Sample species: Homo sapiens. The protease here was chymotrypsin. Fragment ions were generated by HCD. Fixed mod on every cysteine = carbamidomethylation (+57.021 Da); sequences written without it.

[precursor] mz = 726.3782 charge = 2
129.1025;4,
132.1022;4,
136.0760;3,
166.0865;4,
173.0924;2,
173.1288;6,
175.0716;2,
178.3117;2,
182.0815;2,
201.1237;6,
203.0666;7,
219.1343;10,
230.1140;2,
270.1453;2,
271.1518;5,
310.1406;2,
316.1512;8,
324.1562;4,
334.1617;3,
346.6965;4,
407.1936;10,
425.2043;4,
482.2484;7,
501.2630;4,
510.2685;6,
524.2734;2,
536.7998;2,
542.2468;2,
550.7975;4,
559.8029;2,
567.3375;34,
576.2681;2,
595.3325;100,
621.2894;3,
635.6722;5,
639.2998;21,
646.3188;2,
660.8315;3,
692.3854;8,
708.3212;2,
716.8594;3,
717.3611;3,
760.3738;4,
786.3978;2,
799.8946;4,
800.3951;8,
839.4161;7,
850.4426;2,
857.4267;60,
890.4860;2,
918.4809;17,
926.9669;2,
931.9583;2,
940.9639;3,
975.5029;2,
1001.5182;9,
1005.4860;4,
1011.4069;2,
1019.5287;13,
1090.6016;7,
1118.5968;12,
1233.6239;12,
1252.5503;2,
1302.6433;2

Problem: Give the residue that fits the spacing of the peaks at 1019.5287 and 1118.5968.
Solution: A residue mass of 99.0684, that of valine (V), matches the observed gap of 99.0681.

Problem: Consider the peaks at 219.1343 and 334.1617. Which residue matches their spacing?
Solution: A difference of 115.0274 is observed; it matches aspartate (D), residue mass 115.0269.

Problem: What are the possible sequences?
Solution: RNPNLPPETVDSL (0.99)

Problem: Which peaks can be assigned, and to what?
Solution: {"132.10": "y1", "219.13": "y2", "334.16": "y3", "760.37": "y7", "857.43": "y8", "271.15": "b2", "482.25": "b4", "595.33": "b5", "692.39": "b6", "346.70": "b6 2+", "918.48": "b8", "1019.53": "b9", "510.27": "b9 2+", "1118.60": "b10", "559.80": "b10 2+", "1233.62": "b11", "660.83": "b12 2+", "201.12": "y2-H2O", "316.15": "y3-H2O", "839.42": "y8-H2O", "1001.52": "b9-H2O", "501.26": "b9-H2O 2+", "550.80": "b10-H2O 2+", "1302.64": "b12-H2O", "567.34": "a5", "890.49": "a8", "1090.60": "a10", "175.07": "internal DS-CO", "203.07": "internal DS", "324.16": "internal PPE", "425.20": "internal PPET", "524.27": "internal PPETV", "542.25": "internal PETVD", "639.30": "internal PPETVD"}

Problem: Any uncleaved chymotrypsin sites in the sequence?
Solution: No, none.

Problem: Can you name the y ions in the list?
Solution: y1, y2, y3, y7 and y8.

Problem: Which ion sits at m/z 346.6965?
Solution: m/z 346.6965 is assigned as b6 2+, that is, the first 6 residues (RNPNLP), charge 2+.

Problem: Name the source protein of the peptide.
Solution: Apolipoprotein D (APOD, P05090), residues 151 to 163.